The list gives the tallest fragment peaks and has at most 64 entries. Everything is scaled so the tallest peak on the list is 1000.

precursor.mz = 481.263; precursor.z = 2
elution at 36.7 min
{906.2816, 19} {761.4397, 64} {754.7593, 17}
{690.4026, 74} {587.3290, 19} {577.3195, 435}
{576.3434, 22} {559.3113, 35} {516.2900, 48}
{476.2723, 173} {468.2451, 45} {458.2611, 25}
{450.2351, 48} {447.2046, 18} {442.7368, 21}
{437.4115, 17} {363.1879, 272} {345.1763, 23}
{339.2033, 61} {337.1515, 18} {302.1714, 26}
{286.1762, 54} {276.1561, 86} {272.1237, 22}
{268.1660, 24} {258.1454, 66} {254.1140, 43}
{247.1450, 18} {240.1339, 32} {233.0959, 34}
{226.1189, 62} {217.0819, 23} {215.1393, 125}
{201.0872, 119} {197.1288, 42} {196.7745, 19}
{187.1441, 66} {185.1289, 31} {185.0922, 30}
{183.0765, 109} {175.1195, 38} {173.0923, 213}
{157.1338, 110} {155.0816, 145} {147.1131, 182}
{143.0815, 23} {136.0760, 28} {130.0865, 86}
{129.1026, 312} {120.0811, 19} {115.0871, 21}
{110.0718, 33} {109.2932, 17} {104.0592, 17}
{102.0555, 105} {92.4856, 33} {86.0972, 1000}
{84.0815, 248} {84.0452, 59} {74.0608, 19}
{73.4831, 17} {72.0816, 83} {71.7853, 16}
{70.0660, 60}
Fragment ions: 74.0608 imm T; 84.0452 imm E-H2O; 84.0815 imm K-NH3; 86.0972 imm L/I; 102.0555 a(1); 115.0871 internal AA-CO; 129.1026 y(1)-H2O; 130.0865 y(1)-NH3; 143.0815 internal AA; 147.1131 y(1); 157.1338 internal AL-CO; 173.0923 a(2); 183.0765 b(2)-H2O; 185.1289 internal AL; 187.1441 internal LT-CO; 197.1288 internal LT-H2O; 201.0872 b(2); 215.1393 internal LT; 217.0819 internal SE; 254.1140 b(3)-H2O; 258.1454 y(2)-H2O; 268.1660 internal ALT-H2O; 272.1237 b(3); 276.1561 y(2); 286.1762 internal ALT; 302.1714 internal TLS; 345.1763 y(3)-H2O; 363.1879 y(3); 458.2611 y(4)-H2O; 468.2451 b(5)-H2O; 476.2723 y(4); 559.3113 y(5)-H2O; 577.3195 y(5); 690.4026 y(6); 761.4397 y(7)
Proposed peptides:
  EAALTLSEK (prob. 99%)
PTMs: none; Monoisotopic mass: 960.5128 Da; Cleavages seen: 7 of 8; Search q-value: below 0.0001; Protein: E2-induced gene 5 protein homolog (E2IG5, E6ZIU2); Species: Dicentrarchus labrax

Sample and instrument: The sample under study is from Dicentrarchus labrax. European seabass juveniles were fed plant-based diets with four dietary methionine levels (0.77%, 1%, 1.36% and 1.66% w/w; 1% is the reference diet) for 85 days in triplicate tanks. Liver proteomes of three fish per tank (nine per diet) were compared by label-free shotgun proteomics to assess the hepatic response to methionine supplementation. Sample conditions: material: liver; time: 85 days of feeding. Proteins were cut into peptides with trypsin. Spectra were acquired on Q Exactive.